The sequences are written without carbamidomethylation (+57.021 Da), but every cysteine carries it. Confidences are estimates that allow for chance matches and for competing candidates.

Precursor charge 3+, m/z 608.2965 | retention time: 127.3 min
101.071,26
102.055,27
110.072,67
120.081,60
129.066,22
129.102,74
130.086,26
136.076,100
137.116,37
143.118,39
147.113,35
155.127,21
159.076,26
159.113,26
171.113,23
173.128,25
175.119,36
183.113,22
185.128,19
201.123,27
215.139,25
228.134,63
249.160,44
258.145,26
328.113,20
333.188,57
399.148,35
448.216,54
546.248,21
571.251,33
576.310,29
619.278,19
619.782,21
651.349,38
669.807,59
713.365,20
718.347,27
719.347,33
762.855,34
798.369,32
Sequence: GAVASVTFDDFHKN(deam)SAR (confidence 0.99)
Mods: deamidation on N14 | Formula: C79H119N23O27 | Mass error: +1.7 ppm | Intensity explained: 57% | Backbone bonds with an ion: 11 of 16 | From protein: Major vault protein (MVP, Q14764) | Protein positions: 581-597 | Neutral mass: 1821.868 Da
Ion assignments: {"101.071": "a2", "110.072": "H immonium", "120.081": "F immonium", "129.066": "b2", "143.118": "internal AV-CO", "159.076": "internal AS", "171.113": "internal AV", "173.128": "internal VT-CO", "175.119": "y1", "183.113": "internal VT-H2O", "201.123": "internal VT", "228.134": "b3", "258.145": "internal VAS", "333.188": "y3", "448.216": "y4", "576.310": "y5", "619.278": "y10++", "619.782": "y10++ iso1", "669.807": "y11++", "713.365": "y6", "719.347": "y12++", "762.855": "y13++", "798.369": "y14++"}

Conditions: The sample comes from Homo sapiens. Formalin-fixed paraffin-embedded tumor tissues from 20 patients with diffuse large B-cell lymphoma were profiled by super-SILAC spike-in proteomics with hybrid label-free quantification to test whether protein expression segregates the cell-of-origin subtypes (ABC vs GCB). Each patient sample was fractionated into six strong anion exchange fractions, and support vector machines were used to select discriminating proteins. Sample conditions: material: formalin-fixed paraffin-embedded tumor tissue; clinical group: diffuse large B-cell lymphoma; mixed: patient tumor and super-SILAC cell line standard; extract: tryptic peptides, strong anion exchange fractionation. Protein cleavage by trypsin. For these spectra the fragmentation method was HCD.